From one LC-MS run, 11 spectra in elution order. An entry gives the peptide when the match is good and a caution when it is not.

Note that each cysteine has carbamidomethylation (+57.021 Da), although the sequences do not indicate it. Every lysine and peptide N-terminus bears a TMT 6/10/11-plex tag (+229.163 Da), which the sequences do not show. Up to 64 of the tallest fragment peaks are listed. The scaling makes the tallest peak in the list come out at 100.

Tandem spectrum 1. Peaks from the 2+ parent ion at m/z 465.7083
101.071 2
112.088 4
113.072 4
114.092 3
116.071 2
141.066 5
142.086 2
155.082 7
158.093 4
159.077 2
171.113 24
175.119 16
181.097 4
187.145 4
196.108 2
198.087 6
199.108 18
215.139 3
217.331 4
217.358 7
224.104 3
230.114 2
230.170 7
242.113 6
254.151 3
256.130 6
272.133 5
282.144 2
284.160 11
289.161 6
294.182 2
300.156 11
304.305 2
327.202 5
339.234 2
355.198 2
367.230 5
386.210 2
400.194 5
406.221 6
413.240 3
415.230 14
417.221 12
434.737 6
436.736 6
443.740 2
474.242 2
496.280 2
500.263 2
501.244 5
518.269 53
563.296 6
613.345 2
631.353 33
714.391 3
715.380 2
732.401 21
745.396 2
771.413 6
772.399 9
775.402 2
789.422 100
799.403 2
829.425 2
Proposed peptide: none found

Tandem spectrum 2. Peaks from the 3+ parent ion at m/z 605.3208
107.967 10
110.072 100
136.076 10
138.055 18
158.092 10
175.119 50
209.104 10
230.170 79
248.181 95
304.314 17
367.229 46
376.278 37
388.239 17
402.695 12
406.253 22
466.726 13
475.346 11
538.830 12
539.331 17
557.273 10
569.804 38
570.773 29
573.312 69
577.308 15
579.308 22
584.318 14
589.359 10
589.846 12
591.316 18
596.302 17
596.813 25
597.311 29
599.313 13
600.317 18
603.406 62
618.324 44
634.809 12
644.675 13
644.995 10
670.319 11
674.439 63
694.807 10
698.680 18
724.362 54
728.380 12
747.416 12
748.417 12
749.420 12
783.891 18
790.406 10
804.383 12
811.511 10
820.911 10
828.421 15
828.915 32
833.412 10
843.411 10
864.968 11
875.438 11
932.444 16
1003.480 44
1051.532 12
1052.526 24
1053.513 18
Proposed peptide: no confident match

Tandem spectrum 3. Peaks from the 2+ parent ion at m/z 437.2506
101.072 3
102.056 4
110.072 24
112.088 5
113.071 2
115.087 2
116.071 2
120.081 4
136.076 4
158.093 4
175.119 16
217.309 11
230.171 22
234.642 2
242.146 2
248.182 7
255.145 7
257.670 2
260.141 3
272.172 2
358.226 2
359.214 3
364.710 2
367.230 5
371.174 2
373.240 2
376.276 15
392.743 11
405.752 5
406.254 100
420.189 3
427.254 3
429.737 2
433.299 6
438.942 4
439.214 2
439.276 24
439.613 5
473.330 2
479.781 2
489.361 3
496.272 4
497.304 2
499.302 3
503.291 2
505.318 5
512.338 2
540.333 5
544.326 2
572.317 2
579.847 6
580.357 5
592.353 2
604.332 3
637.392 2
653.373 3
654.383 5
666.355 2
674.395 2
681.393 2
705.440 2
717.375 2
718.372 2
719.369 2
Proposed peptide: no confident match

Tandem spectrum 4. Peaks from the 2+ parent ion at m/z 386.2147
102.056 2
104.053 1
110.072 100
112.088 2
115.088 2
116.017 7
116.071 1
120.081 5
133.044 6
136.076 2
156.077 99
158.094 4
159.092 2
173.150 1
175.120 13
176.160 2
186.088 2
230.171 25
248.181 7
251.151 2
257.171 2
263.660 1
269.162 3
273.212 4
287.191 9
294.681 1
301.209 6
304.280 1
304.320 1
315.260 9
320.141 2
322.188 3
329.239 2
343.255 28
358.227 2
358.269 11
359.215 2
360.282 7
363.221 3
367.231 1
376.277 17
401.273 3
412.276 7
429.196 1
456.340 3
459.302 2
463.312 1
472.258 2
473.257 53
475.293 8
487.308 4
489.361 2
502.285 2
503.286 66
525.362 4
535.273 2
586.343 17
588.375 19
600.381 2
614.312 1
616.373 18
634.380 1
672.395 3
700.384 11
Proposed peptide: none found

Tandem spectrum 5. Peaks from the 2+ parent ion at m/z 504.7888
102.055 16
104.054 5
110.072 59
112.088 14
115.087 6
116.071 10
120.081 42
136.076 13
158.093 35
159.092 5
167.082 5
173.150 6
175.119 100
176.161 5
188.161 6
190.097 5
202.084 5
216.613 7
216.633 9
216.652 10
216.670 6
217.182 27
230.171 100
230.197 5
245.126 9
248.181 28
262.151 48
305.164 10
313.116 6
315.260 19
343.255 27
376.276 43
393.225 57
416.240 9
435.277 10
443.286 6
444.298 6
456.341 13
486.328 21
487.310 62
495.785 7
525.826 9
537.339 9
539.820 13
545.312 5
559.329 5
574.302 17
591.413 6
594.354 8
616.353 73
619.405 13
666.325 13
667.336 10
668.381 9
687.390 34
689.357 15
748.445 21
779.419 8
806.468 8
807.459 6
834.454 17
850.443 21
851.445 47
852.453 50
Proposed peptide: no confident match

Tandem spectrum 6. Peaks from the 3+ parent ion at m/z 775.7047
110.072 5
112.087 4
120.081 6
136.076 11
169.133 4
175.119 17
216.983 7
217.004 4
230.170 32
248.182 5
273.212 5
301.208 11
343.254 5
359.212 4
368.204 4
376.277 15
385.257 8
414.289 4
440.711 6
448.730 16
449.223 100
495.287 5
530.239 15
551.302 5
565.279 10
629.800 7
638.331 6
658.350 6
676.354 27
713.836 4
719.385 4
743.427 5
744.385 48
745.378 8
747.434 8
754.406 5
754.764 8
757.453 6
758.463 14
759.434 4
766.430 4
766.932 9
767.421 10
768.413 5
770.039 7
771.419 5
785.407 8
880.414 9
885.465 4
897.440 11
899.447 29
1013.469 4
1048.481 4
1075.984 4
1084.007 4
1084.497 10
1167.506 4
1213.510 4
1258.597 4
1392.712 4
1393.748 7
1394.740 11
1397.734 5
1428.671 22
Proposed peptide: none found

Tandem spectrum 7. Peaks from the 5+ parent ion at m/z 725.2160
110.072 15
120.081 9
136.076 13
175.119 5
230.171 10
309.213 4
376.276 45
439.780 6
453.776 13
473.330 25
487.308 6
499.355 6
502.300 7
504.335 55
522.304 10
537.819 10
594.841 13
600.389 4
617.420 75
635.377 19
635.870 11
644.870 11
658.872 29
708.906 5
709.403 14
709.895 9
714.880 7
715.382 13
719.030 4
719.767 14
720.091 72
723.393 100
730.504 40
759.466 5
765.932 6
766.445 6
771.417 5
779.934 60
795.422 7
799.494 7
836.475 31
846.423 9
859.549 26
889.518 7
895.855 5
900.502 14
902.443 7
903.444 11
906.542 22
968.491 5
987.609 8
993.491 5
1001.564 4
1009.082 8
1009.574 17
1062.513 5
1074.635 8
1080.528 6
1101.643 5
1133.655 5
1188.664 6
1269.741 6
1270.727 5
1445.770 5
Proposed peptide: unknown
Several fragments fit a peptide of similar m/z: RIPYFPANQEILQK, 3+, precursor 725.76. Ions: y1 376.276, b2 499.355, y2 504.335, y3 617.420, y4 730.504, b4 759.466, y5 859.549, b5 906.542, y6 987.609, b7 1074.635, y7 1101.643, y9 1269.741, b10 1445.770

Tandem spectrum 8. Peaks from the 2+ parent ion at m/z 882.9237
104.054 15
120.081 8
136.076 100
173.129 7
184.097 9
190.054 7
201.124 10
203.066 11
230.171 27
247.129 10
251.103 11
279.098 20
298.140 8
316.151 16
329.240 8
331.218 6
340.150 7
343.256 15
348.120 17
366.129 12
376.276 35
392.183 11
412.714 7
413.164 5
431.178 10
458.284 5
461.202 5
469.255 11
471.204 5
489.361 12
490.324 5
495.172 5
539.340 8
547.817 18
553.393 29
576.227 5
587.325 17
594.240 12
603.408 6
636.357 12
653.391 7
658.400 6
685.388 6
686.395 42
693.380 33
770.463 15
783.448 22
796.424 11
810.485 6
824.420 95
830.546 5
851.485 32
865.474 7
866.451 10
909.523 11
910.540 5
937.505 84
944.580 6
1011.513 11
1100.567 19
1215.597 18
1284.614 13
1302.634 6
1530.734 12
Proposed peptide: no reliable match

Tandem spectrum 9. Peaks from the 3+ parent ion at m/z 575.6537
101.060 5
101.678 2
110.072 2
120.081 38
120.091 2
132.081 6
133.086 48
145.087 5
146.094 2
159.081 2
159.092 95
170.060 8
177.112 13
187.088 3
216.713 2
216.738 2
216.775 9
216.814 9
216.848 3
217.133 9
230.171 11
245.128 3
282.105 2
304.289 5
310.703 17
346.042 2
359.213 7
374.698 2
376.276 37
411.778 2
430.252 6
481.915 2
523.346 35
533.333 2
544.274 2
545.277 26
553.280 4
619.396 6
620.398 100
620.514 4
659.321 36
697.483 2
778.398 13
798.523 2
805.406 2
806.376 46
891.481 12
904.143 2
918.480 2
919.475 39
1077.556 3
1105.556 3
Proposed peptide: no reliable match

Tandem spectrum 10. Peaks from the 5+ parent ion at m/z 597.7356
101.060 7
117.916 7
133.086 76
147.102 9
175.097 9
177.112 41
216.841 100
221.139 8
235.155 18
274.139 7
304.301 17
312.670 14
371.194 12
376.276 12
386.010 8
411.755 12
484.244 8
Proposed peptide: unidentified

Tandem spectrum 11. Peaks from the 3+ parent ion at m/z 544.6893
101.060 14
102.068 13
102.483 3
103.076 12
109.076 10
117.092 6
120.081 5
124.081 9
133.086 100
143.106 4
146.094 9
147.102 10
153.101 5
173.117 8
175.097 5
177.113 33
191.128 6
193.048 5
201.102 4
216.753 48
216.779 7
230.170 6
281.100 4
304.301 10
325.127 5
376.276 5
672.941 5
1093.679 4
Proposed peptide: no confident match

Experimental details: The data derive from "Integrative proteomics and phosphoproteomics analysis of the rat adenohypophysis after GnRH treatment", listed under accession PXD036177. Species: Rattus norvegicus. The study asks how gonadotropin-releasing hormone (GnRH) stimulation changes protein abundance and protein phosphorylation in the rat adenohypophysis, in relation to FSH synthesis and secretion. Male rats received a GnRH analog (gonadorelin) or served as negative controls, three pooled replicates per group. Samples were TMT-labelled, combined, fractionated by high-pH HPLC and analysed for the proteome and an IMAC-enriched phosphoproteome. Recorded for this sample: material: adenohypophysis; multiplexed conditions: negative control and GnRH (gonadorelin) treated. Digested with trypsin. Instrument and fragmentation method: Q Exactive HF, HCD.